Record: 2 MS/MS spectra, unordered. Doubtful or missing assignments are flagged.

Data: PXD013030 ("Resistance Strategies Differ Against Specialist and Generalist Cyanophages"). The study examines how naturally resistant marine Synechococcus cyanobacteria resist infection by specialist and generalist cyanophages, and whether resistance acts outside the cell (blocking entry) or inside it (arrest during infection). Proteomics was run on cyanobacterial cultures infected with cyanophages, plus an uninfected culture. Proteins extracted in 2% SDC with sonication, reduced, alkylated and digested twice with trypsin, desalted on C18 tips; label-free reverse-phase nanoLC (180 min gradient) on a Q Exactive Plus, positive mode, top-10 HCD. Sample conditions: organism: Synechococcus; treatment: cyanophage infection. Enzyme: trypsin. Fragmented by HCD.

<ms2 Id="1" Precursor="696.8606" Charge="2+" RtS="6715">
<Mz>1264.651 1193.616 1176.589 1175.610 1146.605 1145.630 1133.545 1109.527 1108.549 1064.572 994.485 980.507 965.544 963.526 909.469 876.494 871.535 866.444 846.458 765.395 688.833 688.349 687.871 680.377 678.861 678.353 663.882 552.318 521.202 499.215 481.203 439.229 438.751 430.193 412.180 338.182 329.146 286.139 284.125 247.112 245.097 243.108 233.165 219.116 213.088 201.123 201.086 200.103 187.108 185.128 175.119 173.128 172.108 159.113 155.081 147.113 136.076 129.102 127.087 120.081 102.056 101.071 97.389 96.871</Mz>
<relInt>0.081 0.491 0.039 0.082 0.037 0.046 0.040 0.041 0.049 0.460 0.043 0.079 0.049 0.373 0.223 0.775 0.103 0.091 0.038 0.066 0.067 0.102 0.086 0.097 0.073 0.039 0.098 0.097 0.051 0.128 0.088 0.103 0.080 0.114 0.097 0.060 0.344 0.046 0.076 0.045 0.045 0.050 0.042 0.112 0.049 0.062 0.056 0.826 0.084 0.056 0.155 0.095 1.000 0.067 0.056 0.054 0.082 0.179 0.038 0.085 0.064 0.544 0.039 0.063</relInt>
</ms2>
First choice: (+57.02)-AAETSPVQLTYR - 75% / other - 25%
Measured neutral mass: 1391.707 Da
Fragment ions: 175.119: y1 | 338.182: y2 | 439.229: y3 | 552.318: y4 | 680.377: y5 | 876.494: y7 | 438.751: y7(2+) | 963.526: y8 | 1064.572: y9 | 1193.616: y10 | 1264.651: y11 | 200.103: b2 | 329.146: b3 | 430.193: b4 | 1175.610: y10-H2O | 1176.589: y10-NH3 | 412.180: b4-H2O | 499.215: b5-H2O | 101.071: a1 | 172.108: a2 | 688.349: prec-NH3(2+) | 201.086: internal AE | 286.139: internal TSP | 102.056: immonium E | 136.076: immonium Y

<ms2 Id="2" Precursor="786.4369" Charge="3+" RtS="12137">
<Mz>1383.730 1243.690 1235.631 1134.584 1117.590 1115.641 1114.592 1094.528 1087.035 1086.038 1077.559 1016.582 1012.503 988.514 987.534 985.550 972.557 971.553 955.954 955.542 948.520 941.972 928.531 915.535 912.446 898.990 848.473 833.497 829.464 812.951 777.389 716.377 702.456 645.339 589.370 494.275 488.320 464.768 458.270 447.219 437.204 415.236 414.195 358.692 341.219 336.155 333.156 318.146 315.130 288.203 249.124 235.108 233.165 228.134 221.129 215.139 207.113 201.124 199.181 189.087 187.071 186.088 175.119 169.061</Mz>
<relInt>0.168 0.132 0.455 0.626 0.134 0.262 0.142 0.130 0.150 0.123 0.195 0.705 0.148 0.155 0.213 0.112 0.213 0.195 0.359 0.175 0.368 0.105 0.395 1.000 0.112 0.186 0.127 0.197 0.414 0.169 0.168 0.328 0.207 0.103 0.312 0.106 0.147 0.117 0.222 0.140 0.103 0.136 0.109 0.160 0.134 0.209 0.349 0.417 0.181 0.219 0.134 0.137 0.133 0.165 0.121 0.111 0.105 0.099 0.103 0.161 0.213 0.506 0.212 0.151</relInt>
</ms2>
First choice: K(+57.02)M(+15.99)ALQALVGEQVTPSMLNLLK - 60% / (+57.02)-KM(+15.99)ALQALVGEQVTPSMLNLLK - 25% / other - 15%
The doubt is over which residue is modified.
Measured neutral mass: 2356.289 Da
Fragment ions (first sequence): 915.535: y8 | 458.270: y8(2+) | 1016.582: y9 | 1115.641: y10 | 333.156: b2 | 645.339: b5 | 716.377: b6 | 358.692: b6(2+) | 829.464: b7 | 415.236: b7(2+) | 928.531: b8 | 464.768: b8(2+) | 985.550: b9 | 1114.592: b10 | 812.951: y15-NH3(2+) | 848.473: y16-NH3(2+) | 315.130: internal GEQ | 341.219: internal LNL